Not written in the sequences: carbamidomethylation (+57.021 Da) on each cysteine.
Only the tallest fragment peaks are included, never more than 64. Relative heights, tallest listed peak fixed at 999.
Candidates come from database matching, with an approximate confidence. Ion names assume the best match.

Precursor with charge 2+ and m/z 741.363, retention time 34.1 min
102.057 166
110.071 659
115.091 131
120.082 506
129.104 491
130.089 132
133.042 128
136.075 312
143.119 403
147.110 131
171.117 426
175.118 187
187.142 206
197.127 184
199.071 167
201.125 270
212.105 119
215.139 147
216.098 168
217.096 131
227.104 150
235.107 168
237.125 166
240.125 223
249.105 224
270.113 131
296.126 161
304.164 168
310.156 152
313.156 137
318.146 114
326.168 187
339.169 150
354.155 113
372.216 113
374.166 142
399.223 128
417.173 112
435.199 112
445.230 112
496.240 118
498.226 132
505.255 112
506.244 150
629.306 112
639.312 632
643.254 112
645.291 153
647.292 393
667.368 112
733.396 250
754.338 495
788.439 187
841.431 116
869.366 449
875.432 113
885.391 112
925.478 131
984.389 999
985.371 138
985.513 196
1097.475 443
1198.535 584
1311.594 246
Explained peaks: y1 +R (175.12), y2 +E (304.16), y5 +TFS (639.31), y6 +D (754.34), y7 +D (869.37), y8 +D (984.39), y9 +L (1097.48), y10 +T (1198.54), y11 +L (1311.59), y3-NH3 (374.17), y11-H2O²⁺ (647.29), a2 (143.12), E immonium (102.06), F immonium (120.08)
Top candidate: AVLTLDDDTFSER (confidence 0.99)
Modified residues: none | Elemental formula: C63H100N16O25 | Theoretical neutral mass: 1480.7046 Da | Bonds covered: 9 of 12 | Species: Oryctolagus cuniculus | Neutral mass: 1480.711 Da | Residues the ladder does not order: A1-V2, T9-S11

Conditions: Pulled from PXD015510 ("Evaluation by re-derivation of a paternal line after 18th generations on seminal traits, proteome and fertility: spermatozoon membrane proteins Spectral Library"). Derived from Oryctolagus cuniculus cuniculus. The study asks whether 18 generations of selection for daily growth in a paternal rabbit line changed seminal traits, seminal plasma and sperm proteome, and fertility, comparing two groups re-derived from vitrified embryos. This dataset is the spectral library for spermatozoon membrane proteins, built from a pool of all membrane samples. Recorded for this sample: strain: paternal line R; material: spermatozoa. Enzyme used for proteolysis: trypsin. Instrument | TripleTOF 5600.